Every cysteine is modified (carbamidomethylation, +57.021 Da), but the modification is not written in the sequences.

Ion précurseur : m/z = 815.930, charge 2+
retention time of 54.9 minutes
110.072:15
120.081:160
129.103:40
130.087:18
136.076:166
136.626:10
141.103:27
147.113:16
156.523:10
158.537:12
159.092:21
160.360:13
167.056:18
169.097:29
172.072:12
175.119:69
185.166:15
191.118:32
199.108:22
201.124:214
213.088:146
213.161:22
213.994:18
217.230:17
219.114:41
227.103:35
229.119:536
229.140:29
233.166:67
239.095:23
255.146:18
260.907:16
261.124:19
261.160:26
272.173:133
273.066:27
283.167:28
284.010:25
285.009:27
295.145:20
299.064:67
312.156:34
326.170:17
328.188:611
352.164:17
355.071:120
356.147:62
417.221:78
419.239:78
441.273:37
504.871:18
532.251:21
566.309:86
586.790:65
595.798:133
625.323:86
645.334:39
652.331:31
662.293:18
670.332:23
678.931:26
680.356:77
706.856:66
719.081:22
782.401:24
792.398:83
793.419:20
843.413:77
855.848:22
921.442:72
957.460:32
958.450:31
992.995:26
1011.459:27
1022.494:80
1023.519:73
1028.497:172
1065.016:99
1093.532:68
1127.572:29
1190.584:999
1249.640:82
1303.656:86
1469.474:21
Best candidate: DIVLPATEFLDQNR (99%)
Modifications: none; Elemental formula: C72H115N19O24; Bond coverage: 11 of 13; Protein: DCC-interacting protein 13-beta (APPL2, Q8NEU8); Location: 453-466; Taxon: Homo sapiens; Neutral mass: 1629.845 Da
Fragment assignments:
1190.584: y10+
328.188: b3+
229.119: b2+
201.124: a2+
120.081: immonium F
595.798: y10++
792.398: y6+
1022.494: y8+
417.221: y3+
921.442: y7+
175.119: y1+
1093.532: y9+
233.166: internal-FL-CO
586.790: y10-H2O++
645.334: y5+
441.273: b4+
169.097: internal-PA
141.103: internal-PA-CO
261.160: internal-FL
213.161: internal-IV
532.251: y4+
185.166: internal-IV-CO

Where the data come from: Biological source: Homo sapiens. Fragmentation mode: HCD.